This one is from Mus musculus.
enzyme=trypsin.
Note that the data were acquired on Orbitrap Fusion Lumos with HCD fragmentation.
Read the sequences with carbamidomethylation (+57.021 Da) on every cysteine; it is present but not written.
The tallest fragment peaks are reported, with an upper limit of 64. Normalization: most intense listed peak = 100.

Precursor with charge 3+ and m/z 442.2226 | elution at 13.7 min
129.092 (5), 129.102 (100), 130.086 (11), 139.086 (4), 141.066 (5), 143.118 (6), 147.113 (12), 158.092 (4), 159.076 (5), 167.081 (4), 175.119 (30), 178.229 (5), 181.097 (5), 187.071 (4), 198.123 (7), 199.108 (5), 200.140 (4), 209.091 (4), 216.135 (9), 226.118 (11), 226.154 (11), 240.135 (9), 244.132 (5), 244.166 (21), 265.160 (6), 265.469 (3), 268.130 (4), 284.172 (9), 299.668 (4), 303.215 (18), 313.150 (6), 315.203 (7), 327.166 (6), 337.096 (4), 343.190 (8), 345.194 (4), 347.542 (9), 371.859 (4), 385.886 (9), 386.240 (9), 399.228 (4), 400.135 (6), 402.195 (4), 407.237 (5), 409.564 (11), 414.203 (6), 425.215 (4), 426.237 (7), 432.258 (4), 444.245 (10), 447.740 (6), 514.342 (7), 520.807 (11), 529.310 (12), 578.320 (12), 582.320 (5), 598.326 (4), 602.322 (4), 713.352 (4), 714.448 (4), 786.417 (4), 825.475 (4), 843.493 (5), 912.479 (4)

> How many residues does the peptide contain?
A total of 12 residues.

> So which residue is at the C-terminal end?
K (lysine).

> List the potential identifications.
ADS(ph)KESLKAAPK
Certainty: 98%

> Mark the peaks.
129.102 = y1-H2O, 244.166 = y2, 147.113 = y1, 578.320 = y11-H3PO4++, 409.564 = prec-H3PO4+++, 130.086 = y1-NH3, 226.154 = y2-H2O, 520.807 = y10-H3PO4++, 240.135 = internal-AAP, 386.240 = y4, 315.203 = y3, 843.493 = y8, 159.076 = a2, 912.479 = b9-H3PO4, 187.071 = b2, 714.448 = y7, 713.352 = b7-H3PO4

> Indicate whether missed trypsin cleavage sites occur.
The missed-cleavage count is 2, with no cut after K4 and K8.

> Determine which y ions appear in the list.
y1, y2, y3, y4, y7 and y8.

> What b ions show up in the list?
b2.